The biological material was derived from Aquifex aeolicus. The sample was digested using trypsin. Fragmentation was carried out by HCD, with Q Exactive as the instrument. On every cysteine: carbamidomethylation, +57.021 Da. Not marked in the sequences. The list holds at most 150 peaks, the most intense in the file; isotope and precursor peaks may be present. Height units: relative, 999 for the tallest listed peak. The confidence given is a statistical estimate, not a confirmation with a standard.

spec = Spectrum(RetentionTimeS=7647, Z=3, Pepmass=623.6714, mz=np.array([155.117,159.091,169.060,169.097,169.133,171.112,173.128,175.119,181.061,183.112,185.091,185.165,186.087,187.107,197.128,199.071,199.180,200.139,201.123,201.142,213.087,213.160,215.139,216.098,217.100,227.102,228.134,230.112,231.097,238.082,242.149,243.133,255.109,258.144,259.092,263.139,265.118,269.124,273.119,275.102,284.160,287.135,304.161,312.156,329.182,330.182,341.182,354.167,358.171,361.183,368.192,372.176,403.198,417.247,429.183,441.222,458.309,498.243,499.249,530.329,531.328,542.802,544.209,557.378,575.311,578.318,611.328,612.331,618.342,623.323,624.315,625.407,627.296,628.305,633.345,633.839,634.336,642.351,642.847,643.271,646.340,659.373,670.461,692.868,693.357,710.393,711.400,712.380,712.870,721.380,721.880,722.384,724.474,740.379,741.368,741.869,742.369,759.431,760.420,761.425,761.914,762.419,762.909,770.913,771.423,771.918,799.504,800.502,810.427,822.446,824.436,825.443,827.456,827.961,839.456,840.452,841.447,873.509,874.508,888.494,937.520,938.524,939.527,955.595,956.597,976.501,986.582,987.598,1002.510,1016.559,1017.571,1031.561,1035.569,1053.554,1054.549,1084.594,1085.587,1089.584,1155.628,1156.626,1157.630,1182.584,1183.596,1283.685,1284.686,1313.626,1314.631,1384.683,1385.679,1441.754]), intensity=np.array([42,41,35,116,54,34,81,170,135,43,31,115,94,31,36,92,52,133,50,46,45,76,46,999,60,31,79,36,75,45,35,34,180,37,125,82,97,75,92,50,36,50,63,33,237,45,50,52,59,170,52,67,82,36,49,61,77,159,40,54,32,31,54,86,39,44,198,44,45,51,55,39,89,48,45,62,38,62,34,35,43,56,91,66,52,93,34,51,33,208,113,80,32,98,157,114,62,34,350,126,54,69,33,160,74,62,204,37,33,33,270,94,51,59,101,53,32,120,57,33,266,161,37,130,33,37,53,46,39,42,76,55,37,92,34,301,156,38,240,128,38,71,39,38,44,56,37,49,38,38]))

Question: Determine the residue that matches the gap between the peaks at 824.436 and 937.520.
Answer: A residue mass of 113.084, that of leucine or isoleucine (L/I), matches the observed gap of 113.084.

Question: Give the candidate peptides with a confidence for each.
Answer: SQIVGTQAFLNVLHGER, secure

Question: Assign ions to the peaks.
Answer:
b2: 216.098
y9: 1084.594
y7: 824.436
y8: 937.520
y10: 1155.628
b3: 329.182
y13(2+): 721.380
y5: 611.328
y1: 175.119
y3: 361.183
y8 iso1: 938.524
y14(2+): 770.913
y4: 498.243
LN-CO internal: 200.139
y10 iso1: 1156.626
IV-CO internal: 185.165
y13(2+) iso1: 721.880
y7 iso1: 825.443
y6: 710.393
b2-NH3: 199.071
y13(2+) iso2: 722.384
LN internal: 228.134
IV internal: 213.160
y14-H2O(2+) iso1: 762.419
y12(2+): 692.868
y2: 304.161
y11-NH3(2+): 633.839
y11(2+): 642.351
b2 iso1: 217.100
y15(2+) iso1: 827.961
GTQA internal: 358.171
y14-H2O(2+): 761.914
y15(2+): 827.456
y13-H2O(2+): 712.380
y2-NH3: 287.135
LN-CO internal iso1: 201.142
y11-H2O(2+): 633.345
b3 iso1: 330.182
y5 iso1: 612.331
y10(2+): 578.318
y11 iso1: 1284.686
y4 iso1: 499.249
y13: 1441.754
y10 iso2: 1157.630
y11-NH3(2+) iso1: 634.336
y11: 1283.685
VGT internal: 258.144
y8 iso2: 939.527
TQ internal: 230.112
QI internal: 242.149
y11(2+) iso1: 642.847
y6 iso1: 711.400
b3-NH3: 312.156
y13-NH3(2+): 712.870
y9(2+): 542.802